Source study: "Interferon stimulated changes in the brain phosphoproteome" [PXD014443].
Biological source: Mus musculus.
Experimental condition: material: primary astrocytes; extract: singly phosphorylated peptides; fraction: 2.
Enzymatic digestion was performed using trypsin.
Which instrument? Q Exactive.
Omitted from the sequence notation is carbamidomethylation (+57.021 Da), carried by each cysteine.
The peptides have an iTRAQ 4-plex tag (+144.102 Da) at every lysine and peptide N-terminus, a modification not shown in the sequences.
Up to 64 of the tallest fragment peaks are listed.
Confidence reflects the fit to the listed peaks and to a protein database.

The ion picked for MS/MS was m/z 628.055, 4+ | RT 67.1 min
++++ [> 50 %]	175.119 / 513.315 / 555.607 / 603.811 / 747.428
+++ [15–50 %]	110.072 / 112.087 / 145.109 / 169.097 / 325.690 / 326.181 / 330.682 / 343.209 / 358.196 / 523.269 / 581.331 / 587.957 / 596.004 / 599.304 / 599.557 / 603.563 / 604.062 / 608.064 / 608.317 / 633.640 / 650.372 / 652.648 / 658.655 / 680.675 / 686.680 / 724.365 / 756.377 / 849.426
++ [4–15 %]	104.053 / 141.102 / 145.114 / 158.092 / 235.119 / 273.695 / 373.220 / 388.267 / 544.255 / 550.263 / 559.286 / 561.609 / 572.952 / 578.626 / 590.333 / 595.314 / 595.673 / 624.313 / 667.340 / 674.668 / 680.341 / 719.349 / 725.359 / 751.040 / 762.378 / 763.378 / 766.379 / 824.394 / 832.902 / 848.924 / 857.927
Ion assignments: y1 175.12, y3 343.21, y5 513.32, y6 650.37, y6 2+ 325.69, y7 747.43, b2 373.22, b4 559.29, b5 2+ 358.20, y1-NH3 158.09, y3-NH3 326.18, y16-H3PO4 2+ 848.92, b11-NH3 2+ 667.34, b12-NH3 2+ 724.37, b14-H3PO4 2+ 832.90, p-H3PO4 4+ 603.56, M immonium 104.05, H immonium 110.07, R-NH3 immonium 112.09, intact tag 145.11, p-H3PO4 4+ M+1 603.81, p-H3PO4 4+ M+2 604.06, y16-H3PO4 2+ M+1 849.43
ID: LDGERPGPNRNNMS[Phospho]PHGIPAR - 90%
Modifications: phosphorylation on S14; Monoisotopic mass: 2508.1927 Da; Intensity explained: 53%; Backbone bonds with an ion: 8 of 20; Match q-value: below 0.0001; Organism: Mus musculus; Observed mass: 2508.191 Da; Order not fixed by the main ion series: L1-D2, G3-E4, P6-S14, G17-I18, P19-A20